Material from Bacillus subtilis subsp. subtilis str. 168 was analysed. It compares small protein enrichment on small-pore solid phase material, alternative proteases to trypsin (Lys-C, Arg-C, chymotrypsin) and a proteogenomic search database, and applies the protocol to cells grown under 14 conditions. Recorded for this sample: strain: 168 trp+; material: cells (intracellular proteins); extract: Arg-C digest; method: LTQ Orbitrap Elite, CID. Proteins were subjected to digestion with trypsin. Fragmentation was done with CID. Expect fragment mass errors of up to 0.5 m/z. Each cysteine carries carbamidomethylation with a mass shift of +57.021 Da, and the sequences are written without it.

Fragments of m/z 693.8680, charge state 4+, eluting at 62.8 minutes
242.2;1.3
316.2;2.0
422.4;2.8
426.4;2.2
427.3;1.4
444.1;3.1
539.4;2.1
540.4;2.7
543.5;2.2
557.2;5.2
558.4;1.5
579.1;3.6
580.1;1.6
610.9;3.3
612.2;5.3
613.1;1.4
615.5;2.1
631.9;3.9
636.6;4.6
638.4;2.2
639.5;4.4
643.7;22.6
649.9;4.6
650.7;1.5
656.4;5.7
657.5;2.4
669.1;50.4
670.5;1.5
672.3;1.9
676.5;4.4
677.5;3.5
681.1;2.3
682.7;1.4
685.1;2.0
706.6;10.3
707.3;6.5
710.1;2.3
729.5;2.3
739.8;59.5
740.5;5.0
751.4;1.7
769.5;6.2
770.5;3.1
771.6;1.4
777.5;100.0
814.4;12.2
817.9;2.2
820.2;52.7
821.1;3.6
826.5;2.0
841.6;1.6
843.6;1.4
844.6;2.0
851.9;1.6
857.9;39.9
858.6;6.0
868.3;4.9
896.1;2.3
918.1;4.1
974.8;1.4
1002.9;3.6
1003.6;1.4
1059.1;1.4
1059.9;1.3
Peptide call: SDLQLVLGLVTSKFGELENPDDVKR
Assignment confidence: 0.99
Other contenders: none
Calculated monoisotopic mass: 2771.4705 Da; Explained intensity: 73%; Bond coverage: 10 of 24; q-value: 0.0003; Protein: Uncharacterized protein YxjG (yxjG, P42318); Protein positions: 302-326; Species: Bacillus subtilis
Peak assignments: 729.5 (y6), 710.1 (y12++), 706.6 (y19+++), 739.8 (y20+++), 777.5 (y21+++), 820.2 (y22+++), 857.9 (y23+++), 444.1 (b4), 557.2 (b5), 656.4 (b6), 769.5 (b7), 826.5 (b8), 844.6 (b16++), 643.7 (y17-H2O+++), 669.1 (b13-H2O++ or y18+++), 558.4 (b5 13C), 657.5 (b6 13C), 770.5 (b7 13C)